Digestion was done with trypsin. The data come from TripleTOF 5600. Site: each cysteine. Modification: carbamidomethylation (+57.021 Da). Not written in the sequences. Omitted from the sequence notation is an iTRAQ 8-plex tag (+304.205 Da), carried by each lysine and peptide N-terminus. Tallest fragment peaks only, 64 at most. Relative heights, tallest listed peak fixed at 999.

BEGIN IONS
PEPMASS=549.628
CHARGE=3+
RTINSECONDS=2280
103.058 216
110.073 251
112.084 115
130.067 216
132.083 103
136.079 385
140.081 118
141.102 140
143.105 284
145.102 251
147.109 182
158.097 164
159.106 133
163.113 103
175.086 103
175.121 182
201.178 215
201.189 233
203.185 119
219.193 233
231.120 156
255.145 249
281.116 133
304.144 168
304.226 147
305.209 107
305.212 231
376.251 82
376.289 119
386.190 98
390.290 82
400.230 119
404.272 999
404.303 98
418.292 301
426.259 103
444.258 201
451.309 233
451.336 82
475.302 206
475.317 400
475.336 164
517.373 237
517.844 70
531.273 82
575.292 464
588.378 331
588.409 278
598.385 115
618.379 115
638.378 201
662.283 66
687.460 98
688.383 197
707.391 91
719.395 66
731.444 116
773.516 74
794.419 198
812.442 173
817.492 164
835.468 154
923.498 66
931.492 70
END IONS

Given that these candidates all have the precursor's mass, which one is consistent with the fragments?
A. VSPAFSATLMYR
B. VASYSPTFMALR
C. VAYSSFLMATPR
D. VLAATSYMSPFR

C. Per candidate, the matched b and y ions number 1 for A, 3 for B, 7 for C and 3 for D.

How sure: 99%
Fragment matches: 175.121 -> y1, 255.145 -> y2-17, 305.212 -> intact tag, 376.289 -> a1, 444.258 -> y4, 475.317 -> b2, 575.292 -> y5, 638.378 -> b3, 688.383 -> y6, 707.391 -> b4-18, 812.442 -> b5